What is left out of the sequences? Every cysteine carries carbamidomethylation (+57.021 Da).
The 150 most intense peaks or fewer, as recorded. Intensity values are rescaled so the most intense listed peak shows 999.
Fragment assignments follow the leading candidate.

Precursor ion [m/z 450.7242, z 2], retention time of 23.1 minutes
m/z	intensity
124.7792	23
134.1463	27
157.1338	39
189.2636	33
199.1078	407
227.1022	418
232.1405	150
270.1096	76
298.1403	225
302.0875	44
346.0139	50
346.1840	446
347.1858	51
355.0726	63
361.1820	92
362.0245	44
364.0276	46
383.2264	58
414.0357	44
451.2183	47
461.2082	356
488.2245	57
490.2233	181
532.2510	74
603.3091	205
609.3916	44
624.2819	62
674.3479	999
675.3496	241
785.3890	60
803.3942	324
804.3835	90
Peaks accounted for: 232.1405 is y2 +GR, 361.1820 is y3 +Q[Deamidated], 490.2233 is y4 +E, 603.3091 is y5 +L, 674.3479 is y6 +A, 803.3942 is y7 +E, 227.1022 is b2 +PE, 298.1403 is b3 +A, 785.3890 is y7-H2O, 199.1078 is a2, 675.3496 is y6 isotope
Assignment: PEALEQ[Deamidated]GR 99%
Calculated mass: 899.4349 Da; Intensity explained: 65%; Bond coverage: 6 of 7; Protein: Interleukin-36 gamma (IL36G, Q9NZH8); Organism: Homo sapiens; Observed mass: 899.434 Da

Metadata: Species of origin: Homo sapiens. MS2 fragmentation method: HCD.